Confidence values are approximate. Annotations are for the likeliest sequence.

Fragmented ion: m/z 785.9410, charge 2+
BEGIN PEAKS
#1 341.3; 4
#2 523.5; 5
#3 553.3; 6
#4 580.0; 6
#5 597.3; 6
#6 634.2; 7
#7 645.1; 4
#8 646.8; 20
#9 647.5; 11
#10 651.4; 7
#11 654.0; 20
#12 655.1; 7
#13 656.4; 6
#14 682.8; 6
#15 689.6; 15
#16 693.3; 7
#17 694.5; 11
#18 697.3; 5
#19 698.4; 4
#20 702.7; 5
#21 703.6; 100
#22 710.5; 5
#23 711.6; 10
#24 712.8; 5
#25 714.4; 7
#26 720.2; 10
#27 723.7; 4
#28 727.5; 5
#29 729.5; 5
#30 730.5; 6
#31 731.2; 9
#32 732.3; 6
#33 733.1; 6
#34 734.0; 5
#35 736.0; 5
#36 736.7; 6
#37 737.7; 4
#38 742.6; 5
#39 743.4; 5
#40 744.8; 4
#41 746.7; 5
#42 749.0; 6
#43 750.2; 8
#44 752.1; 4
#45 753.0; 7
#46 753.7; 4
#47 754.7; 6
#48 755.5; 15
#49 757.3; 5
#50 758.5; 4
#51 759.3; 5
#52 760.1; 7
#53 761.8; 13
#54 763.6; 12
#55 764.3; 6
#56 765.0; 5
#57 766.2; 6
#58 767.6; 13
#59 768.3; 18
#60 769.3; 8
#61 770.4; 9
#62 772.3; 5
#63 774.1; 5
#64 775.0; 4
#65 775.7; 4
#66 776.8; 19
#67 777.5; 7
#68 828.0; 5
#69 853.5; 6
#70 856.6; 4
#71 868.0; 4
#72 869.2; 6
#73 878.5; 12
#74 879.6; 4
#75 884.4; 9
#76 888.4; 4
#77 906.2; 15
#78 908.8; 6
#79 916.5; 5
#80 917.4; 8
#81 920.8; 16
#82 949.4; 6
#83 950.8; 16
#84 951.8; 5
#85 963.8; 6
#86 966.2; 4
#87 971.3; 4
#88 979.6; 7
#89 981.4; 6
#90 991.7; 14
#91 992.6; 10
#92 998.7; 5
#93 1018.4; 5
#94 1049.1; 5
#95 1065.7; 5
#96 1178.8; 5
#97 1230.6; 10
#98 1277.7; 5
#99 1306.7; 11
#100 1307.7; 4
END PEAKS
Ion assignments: y6+ at 693.3 | y9+ at 1018.4 | y11+ at 1230.6 | b3+ at 341.3 | b5+ at 553.3 | b8+ at 878.5 | b9+ at 991.7 | b12+ at 1306.7 | b12++ at 654.0 | b13++ at 703.6 | precursor-H2O++ at 776.8 | b8+ isotope at 879.6 | b9+ isotope at 992.6 | b12+ isotope at 1307.7
Peptide: KVLPDPEVISDLVF (prob. 0.99)
Modified residues: none; Formula: C74H119N15O22; Calculated mass: 1569.8654 Da; Share of listed intensity explained: 28%; Bonds covered: 6 of 13; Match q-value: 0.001; Species: Homo sapiens; Neutral mass: 1569.867 Da

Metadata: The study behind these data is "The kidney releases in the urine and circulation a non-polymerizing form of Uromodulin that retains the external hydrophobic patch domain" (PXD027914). Sample source (organism): Homo sapiens. Immunoprecipitation with anti-THP+EHP antibody; urea denaturation, TCEP reduction, chloroacetamide alkylation, PNGase F deglycosylation, trypsin/LysC or chymotrypsin digestion, C18 cleanup; Orbitrap Fusion Lumos (CID or EThcD) or Exploris 480 with FAIMS. Sample details: method: Orbitrap Fusion Lumos, chymotrypsin digest, CID. Digestion of the proteins employed chymotrypsin. Fragmented using CID. The fragment scans are low resolution (about ±0.5 m/z).